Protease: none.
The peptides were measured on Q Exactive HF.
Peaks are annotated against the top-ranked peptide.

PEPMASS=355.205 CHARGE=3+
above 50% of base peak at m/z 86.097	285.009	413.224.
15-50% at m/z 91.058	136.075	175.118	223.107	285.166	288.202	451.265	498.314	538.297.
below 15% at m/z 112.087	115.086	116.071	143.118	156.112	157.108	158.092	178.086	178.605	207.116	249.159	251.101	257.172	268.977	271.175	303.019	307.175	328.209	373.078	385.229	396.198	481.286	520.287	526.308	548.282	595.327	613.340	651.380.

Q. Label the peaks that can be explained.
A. 175.118 is y1 +R, 288.202 is y2 +I, 451.265 is y3 +Y, 538.297 is y4 +S, 651.380 is y5 +L, 285.166 is b2 +RQ, 178.605 is b3^2 +A, 413.224 is b4 +G, 207.116 is b4^2, 526.308 is b5 +L, 613.340 is b6 +S, 307.175 is b6^2, 157.108 is y1-H2O, 158.092 is y1-NH3, 271.175 is y2-NH3, 520.287 is y4-H2O, 396.198 is b4-NH3, 595.327 is b6-H2O, 257.172 is a2, 328.209 is a3, 385.229 is a4, 498.314 is a5, 223.107 is int SY-CO, 251.101 is int SY, 86.097 is imm L/I, 112.087 is imm R-NH3, 136.075 is imm Y

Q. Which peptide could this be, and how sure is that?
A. RQAGLSYIR
Conf.: very high, 99%
Alternative assignments: none close

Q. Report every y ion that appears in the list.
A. y1, y2, y3, y4 and y5.